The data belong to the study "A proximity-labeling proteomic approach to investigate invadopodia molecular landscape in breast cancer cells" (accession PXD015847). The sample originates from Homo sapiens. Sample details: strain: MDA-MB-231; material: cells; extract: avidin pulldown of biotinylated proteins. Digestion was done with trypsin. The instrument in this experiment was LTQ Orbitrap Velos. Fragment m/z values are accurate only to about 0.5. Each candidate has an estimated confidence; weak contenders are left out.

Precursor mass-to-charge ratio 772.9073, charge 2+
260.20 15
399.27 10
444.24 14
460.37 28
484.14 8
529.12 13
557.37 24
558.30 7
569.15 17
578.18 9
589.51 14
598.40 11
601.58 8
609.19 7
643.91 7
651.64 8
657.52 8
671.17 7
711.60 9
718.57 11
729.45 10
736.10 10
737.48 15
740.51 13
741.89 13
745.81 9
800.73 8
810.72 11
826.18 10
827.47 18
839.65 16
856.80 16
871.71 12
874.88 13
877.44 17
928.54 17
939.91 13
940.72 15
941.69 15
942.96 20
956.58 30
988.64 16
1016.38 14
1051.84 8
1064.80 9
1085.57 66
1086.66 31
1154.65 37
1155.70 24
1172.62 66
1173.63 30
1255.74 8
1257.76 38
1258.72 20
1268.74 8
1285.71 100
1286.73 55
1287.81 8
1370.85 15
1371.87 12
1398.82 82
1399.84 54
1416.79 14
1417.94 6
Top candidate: (pyro)-QFANLNREESILK [very high]
Calculated mass: 1543.7995 Da; Backbone bonds with an ion: 9 of 12; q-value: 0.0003; Organism: Homo sapiens; Order taken from the database: Q1-F2, A3-N4, N6-R7
Marked peaks:
1285.71 → b11
1398.82 → b12
1172.62 → b10
1085.57 → b9
1399.84 → b12+i
1154.65 → b10-H2O
1086.66 → b9+i
956.58 → b8
1173.63 → b10+i
460.37 → y4
557.37 → b5
1155.70 → b10-H2O+i
827.47 → b7
928.54 → a8
988.64 → y8
260.20 → y2
589.51 → y5
1416.79 → y12-NH3
444.24 → b4
718.57 → y6
558.30 → b5+i
643.91 → y11^2
1417.94 → y12-NH3+i